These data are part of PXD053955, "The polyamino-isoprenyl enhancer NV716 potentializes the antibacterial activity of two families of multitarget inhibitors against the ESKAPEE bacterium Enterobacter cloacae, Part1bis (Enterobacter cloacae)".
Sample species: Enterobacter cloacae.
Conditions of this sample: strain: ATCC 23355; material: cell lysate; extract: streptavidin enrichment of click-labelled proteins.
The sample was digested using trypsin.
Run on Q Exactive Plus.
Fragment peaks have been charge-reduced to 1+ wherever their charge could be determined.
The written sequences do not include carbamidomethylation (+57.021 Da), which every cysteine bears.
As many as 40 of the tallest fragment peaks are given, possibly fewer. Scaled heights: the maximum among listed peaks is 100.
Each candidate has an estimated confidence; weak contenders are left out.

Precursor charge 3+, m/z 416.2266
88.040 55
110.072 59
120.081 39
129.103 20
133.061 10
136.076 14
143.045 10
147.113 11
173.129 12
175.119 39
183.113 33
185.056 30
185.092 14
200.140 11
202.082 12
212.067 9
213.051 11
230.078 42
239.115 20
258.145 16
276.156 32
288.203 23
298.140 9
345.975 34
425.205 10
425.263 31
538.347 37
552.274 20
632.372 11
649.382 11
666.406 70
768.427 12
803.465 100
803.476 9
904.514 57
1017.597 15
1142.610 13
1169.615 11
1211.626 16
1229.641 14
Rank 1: DNLTHQLHLR [0.99]
Modified residues: none; Formula: C53H87N19O16; Error: +0.1 ppm; Order not shown by the fragments: D1-N2
Annotated peaks: 88.040 -> a1; 110.072 -> H immonium; 175.119 -> y1; 202.082 -> a2; 212.067 -> b2-H2O; 213.051 -> b2-NH3; 230.078 -> b2; 239.115 -> internal TH; 288.203 -> y2; 425.263 -> y3; 538.347 -> y4; 649.382 -> y5-NH3; 666.406 -> y5; 803.465 -> y6; 904.514 -> y7; 1017.597 -> y8